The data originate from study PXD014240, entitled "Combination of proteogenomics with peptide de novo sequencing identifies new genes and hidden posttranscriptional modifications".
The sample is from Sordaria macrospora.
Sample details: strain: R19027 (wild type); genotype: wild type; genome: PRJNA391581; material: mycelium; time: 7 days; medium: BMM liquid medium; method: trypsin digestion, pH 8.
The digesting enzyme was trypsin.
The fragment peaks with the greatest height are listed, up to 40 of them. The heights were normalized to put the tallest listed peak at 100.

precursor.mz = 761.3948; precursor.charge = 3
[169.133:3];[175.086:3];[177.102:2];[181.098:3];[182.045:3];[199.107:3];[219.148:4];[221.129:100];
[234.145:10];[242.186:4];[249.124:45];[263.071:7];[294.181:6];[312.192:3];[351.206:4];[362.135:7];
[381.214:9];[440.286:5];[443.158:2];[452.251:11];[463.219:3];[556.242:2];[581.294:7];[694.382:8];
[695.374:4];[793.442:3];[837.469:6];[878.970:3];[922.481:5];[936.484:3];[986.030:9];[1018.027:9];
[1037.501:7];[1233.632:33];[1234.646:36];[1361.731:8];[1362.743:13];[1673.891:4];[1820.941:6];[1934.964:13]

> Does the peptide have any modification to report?
Yes, it bears oxidation on M5.

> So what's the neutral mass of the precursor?
It is 2281.163 Da, since (m/z − 1.00728) × 3 gives that value.

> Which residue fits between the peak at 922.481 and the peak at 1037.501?
For a gap of 115.020, the match is aspartate (D), with residue mass 115.027.

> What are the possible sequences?
TFVDM[Oxidation]PTIKPVDEVLEAFSK
ID confidence: confident

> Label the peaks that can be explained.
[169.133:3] unknown;[175.086:3] unknown;[177.102:2] unknown;[181.098:3] int. PT-H2O;[182.045:3] unknown;[199.107:3] int. PT;[219.148:4] unknown;[221.129:100] a2;
[234.145:10] y2;[242.186:4] int. IK;[249.124:45] b2;[263.071:7] int. DM[Oxidation];[294.181:6] int. PTI-H2O;[312.192:3] int. PTI;[351.206:4] unknown;[362.135:7] int. VDM[Oxidation];
[381.214:9] y3;[440.286:5] int. PTIK;[443.158:2] unknown;[452.251:11] y4;[463.219:3] b4;[556.242:2] unknown;[581.294:7] y5;[694.382:8] y6;
[695.374:4] unknown;[793.442:3] y7;[837.469:6] unknown;[878.970:3] unknown;[922.481:5] y8;[936.484:3] unknown;[986.030:9] unknown;[1018.027:9] unknown;
[1037.501:7] y9;[1233.632:33] y11;[1234.646:36] y11 isotope;[1361.731:8] y12;[1362.743:13] y12 isotope;[1673.891:4] unknown;[1820.941:6] unknown;[1934.964:13] y17

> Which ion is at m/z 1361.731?
You are looking at y12 at m/z 1361.731, which corresponds to the last 12 residues (KPVDEVLEAFSK), charge 1+.

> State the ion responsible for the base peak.
m/z 221.129 is labelled a2, which refers to the first 2 residues (TF), charge 1+, minus CO.

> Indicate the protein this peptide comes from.
Trehalase (SMACR_00220, A0A8S9A3Y8), residues 58 to 77.